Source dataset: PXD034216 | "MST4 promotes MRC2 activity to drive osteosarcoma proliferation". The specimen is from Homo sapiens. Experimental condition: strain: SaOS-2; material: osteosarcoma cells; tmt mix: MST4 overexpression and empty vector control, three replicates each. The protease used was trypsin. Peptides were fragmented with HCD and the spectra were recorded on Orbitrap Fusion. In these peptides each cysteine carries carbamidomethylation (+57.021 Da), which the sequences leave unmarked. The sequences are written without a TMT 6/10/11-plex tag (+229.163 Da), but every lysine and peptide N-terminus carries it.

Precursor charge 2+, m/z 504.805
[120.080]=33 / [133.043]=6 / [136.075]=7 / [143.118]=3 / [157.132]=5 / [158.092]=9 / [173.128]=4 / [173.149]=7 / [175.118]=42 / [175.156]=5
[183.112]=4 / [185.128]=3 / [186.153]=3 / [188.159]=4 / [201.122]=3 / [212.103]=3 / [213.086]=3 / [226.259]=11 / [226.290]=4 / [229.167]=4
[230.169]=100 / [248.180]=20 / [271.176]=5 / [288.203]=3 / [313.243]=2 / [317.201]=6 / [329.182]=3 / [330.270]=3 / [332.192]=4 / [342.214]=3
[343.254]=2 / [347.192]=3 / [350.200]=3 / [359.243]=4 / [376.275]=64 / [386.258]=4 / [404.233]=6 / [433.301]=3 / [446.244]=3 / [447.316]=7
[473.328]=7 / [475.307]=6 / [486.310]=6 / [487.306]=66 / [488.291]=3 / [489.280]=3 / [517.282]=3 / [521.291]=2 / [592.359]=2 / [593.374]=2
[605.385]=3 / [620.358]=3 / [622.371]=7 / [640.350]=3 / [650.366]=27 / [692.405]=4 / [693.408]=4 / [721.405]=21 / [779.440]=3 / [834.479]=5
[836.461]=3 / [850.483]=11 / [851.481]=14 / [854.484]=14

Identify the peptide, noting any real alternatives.
SSVFALR
P(correct): 95%

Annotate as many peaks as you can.
230.17 whole tag, 175.12 y1, 120.08 immonium F, 650.37 b4, 721.41 b5, 158.09 y1-NH3, 622.37 a4, 475.31 a3, 404.23 b2, 317.20 b1, 271.18 y2-NH3, 834.48 b6, 693.41 a5, 692.41 y6, 359.24 y3, 605.39 y5, 288.20 y2, 489.28 y4-NH3, 342.21 y3-NH3

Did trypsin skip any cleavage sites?
No site was missed.